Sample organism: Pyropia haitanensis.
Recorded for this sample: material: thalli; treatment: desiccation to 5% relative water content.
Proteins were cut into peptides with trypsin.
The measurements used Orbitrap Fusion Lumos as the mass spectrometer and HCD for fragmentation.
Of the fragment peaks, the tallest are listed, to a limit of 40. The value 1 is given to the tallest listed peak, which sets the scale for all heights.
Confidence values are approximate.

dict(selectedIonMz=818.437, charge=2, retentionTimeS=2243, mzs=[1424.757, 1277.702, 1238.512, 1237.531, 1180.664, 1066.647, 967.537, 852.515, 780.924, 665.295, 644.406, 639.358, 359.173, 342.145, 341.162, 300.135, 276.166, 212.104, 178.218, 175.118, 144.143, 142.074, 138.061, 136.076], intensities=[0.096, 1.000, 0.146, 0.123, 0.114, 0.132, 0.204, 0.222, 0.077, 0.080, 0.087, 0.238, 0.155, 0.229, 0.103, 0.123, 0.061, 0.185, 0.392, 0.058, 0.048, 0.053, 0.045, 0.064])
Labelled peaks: y(1) = 175.118 | y(6) = 644.406 | y(8) = 852.515 | y(9) = 967.537 | y(11) = 1180.664 | y(12) = 1277.702 | y(12)^2+ = 639.358 | y(13) = 1424.757 | b(2) = 212.104 | b(3) = 359.173 | b(3)-H2O = 341.162 | b(3)-NH3 = 342.145
Candidate peptides: {"NPFPNVDAHSGVLLR": "99%"}
Modified residues: none | Chemical formula: C73H114N22O21 | Explained intensity: 67% | Cleavages seen: 7 of 14 | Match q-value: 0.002 | Measured neutral mass: 1634.859 Da